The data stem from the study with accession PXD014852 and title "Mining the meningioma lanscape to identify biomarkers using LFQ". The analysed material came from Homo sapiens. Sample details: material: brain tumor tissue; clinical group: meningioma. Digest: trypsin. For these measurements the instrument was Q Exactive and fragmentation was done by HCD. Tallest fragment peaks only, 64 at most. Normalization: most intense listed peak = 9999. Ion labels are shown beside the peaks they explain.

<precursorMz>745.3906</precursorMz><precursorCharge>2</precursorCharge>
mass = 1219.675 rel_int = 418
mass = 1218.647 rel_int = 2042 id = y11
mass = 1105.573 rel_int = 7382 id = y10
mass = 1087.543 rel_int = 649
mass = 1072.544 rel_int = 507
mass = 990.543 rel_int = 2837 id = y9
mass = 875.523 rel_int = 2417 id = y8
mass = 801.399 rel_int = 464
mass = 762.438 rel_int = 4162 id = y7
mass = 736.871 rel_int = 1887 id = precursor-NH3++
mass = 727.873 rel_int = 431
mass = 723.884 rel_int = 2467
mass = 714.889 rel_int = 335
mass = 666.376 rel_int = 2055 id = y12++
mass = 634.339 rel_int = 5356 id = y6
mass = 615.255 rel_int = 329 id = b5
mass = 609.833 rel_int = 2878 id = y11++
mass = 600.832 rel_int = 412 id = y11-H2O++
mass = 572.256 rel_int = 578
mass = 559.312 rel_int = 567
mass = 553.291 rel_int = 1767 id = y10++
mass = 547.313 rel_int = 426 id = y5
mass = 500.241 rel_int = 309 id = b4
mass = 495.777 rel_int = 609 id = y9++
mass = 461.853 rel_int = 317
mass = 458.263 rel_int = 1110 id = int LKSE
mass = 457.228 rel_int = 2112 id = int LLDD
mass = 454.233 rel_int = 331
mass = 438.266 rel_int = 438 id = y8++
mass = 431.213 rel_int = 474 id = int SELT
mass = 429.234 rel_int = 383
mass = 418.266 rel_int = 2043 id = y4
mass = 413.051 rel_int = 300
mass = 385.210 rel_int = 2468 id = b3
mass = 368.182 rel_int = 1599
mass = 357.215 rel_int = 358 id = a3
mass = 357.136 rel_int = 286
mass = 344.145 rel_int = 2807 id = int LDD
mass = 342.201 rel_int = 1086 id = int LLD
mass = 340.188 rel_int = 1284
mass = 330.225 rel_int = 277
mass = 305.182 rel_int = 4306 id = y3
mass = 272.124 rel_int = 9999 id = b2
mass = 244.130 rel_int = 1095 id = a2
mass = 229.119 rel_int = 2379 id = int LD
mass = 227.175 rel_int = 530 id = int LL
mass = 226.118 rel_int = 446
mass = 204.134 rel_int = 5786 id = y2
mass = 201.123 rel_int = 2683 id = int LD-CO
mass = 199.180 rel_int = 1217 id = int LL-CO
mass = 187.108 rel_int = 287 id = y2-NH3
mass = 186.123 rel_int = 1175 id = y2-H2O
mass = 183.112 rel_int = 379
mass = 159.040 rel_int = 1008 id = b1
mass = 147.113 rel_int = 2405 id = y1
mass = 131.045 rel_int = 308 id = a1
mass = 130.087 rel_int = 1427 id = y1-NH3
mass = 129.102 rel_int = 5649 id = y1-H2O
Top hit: [Carbamyl]-DLLDDLKSELTGK, 90%
Formula: C63H108N16O25
Calculated monoisotopic mass: 1488.7672 Da
Mass error: -0.3 ppm
Cleavages seen: 12 of 12
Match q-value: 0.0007
Taxon: Homo sapiens
Order taken from the database: none